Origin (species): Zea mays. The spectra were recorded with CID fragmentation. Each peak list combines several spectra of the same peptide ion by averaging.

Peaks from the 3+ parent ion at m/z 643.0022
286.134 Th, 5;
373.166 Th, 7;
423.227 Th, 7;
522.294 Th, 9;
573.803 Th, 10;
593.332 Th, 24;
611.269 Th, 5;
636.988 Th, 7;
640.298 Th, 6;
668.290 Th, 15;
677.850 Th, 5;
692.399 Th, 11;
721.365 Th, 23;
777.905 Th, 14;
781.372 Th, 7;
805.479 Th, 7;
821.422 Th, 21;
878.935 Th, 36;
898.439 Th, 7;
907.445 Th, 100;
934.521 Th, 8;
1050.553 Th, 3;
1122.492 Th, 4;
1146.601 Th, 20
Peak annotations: {"423.227": "y3 +FTR", "522.294": "y4 +V", "593.332": "y5 +A", "692.399": "y6 +V", "805.479": "y7 +L", "934.521": "y8 +E", "1146.601": "y10 +PN[+0.9840]", "573.803": "y10(2+)", "677.850": "y12(2+) +AH", "721.365": "y13(2+) +S", "777.905": "y14(2+) +L", "821.422": "y15(2+) +S", "878.935": "y16(2+) +D", "907.445": "y17(2+) +G", "286.134": "b3 +IGD", "373.166": "b4 +S", "781.372": "b8", "1122.492": "b11 +PN[+0.9840]E", "898.439": "y17-18(2+)", "636.988": "parent-18(3+)"}
Best match: IGDSLSAHPN[+0.9840]ELVAVFTR [very high]
Intensity explained: 92%; Backbone bonds with an ion: 13 of 17; From protein: Sucrose synthase 2 (SUS1, P49036); Protein's organism: Zea mays; Residues the ladder does not order: A7-H8, P9-N10, F16-R18